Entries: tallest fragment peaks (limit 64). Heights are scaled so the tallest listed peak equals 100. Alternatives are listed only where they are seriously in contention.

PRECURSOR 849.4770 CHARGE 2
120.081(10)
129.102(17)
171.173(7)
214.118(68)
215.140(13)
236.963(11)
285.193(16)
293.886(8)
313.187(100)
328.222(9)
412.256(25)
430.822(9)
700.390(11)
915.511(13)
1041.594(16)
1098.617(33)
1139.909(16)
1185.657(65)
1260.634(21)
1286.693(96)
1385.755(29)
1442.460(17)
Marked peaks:
- 1041.594: y9
- 1098.617: y10 +G
- 1185.657: y11 +S
- 1286.693: y12 +T
- 1385.755: y13 +V
- 214.118: b2 +[Carbamyl]-AV
- 313.187: b3 +V
- 412.256: b4 +V
- 129.102: y1-H2O
- 285.193: a3
First choice: [Carbamyl]-AVVVTSGTTSEILLHK
Reliability: 0.40

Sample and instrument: The specimen is from Salmonella enterica subsp. enterica serovar Typhimurium str. 14028S. The study examines how Salmonella Typhimurium adapts its proteome to growth outside the host, combining nutrient-rich (LB) or minimal (PCN) medium with growth temperatures from 8 °C to 37 °C. Whole-cell lysates of wild-type cultures at late-log phase were analysed by label-free quantification, with three biological replicates per condition. Each lower temperature was compared with 37 °C in the same medium. The sample: strain: 14028s (NCTC 12023); genotype: wild type; material: whole cell lysate; treatment: growth temperature 20 °C; medium: LB medium. For digestion, trypsin was used. The measurements were made on Q Exactive.